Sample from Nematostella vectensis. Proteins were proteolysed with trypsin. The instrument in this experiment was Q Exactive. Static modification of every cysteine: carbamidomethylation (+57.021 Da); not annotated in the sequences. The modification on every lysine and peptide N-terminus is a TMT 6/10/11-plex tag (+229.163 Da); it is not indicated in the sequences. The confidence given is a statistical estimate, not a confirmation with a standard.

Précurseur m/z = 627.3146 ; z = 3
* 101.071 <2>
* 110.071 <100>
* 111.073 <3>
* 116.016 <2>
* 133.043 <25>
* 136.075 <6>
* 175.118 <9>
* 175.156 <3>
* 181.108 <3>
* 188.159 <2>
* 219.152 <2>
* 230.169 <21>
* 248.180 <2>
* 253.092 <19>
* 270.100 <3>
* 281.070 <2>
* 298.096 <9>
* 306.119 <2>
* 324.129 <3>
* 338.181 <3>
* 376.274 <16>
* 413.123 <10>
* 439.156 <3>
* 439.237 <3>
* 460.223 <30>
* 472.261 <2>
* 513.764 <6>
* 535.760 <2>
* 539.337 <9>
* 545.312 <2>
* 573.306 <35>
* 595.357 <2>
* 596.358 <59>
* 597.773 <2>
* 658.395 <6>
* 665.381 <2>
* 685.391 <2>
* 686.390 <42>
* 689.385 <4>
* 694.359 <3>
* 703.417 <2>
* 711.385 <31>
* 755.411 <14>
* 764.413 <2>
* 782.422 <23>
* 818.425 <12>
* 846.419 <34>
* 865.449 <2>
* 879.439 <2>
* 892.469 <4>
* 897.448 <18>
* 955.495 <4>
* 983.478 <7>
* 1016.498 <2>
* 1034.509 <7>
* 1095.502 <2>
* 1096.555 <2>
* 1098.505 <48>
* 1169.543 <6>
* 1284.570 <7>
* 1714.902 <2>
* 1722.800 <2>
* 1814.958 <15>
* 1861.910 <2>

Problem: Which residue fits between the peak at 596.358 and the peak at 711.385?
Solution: Gap of 115.027 observed, consistent with residue mass 115.027 for asparagine (N) with deamidation.

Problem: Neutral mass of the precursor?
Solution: 1878.922 Da. Working: subtract the proton mass 1.00728 from the m/z, then multiply by 3.

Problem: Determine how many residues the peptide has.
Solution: 12 residues in total.

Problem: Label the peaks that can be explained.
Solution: 376.274 = y1; 539.337 = y2; 596.358 = y3; 711.385 = y4; 782.422 = y5; 897.448 = y6; 1034.509 = y7; 597.773 = y8++; 460.223 = b2; 573.306 = b3; 686.390 = b4; 846.419 = b5; 983.478 = b6; 1098.505 = b7; 1169.543 = b8; 1284.570 = b9; 694.359 = y4-NH3; 879.439 = y6-H2O; 1016.498 = y7-H2O; 545.312 = a3; 658.395 = a4; 818.425 = a5; 253.092 = internal HD; 270.100 = internal CH-CO; 298.096 = internal CH; 324.129 = internal HDA; 413.123 = internal CHD; 439.156 = internal HDAN[+0.9840]; 110.071 = H immonium; 133.043 = C(cam) immonium; 136.075 = Y immonium; 230.169 = intact tag; 111.073 = H immonium isotope

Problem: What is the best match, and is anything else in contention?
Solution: DDLLCHDAN[+0.9840]GYK
Assignment confidence: firm, 99%

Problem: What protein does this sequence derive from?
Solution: VCBS repeat-containing protein (NEMVEDRAFT_v1g203954, A7RYC5), residues 154 to 165.